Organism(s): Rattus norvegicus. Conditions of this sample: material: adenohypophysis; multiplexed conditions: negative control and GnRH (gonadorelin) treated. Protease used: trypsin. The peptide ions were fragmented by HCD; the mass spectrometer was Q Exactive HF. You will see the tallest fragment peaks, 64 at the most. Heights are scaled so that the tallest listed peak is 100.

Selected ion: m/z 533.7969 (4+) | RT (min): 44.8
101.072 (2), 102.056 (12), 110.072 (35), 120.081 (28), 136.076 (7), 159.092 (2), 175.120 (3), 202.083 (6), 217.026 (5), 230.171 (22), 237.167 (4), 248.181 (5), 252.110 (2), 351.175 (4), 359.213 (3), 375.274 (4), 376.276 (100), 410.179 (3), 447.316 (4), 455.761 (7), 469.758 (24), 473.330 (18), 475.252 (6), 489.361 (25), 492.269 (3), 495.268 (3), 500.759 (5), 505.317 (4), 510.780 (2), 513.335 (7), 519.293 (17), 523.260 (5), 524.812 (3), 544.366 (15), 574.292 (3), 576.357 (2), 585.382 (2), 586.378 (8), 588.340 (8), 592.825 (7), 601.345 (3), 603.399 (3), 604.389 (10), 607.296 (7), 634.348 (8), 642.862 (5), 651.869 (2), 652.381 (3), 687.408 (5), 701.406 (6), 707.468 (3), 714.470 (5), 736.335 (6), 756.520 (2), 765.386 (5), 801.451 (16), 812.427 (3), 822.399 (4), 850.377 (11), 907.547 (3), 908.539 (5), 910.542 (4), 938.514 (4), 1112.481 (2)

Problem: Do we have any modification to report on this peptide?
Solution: Yes, this peptide carries a TMT 6/10/11-plex tag on the N-terminus and a TMT 6/10/11-plex tag on K15.

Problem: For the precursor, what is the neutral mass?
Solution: (m/z − 1.00728) × 4 = 2131.158 Da.

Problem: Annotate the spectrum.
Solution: 376.28 = y1 +K[TMT6plex], 489.36 = y2 +L, 603.40 = y3 +N, 475.25 = b3 +[TMT6plex]-GMG, 588.34 = b4 +L, 687.41 = b5 +V, 801.45 = b6 +N, 938.51 = b7 +H, 469.76 = b7²⁺, 519.29 = b8²⁺ +V, 592.83 = b9²⁺ +F, 765.39 = b12²⁺ +TED, 586.38 = y3-NH3, 701.41 = y4-NH3, 510.78 = b8-NH3²⁺, 634.35 = b10-H2O²⁺, 252.11 = internal NH, 102.06 = immonium E, 110.07 = immonium H, 120.08 = immonium F, 230.17 = tag ion

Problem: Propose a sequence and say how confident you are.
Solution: {"[TMT6plex]-GMGLVNHVFTEDNLK[TMT6plex]": "99%"}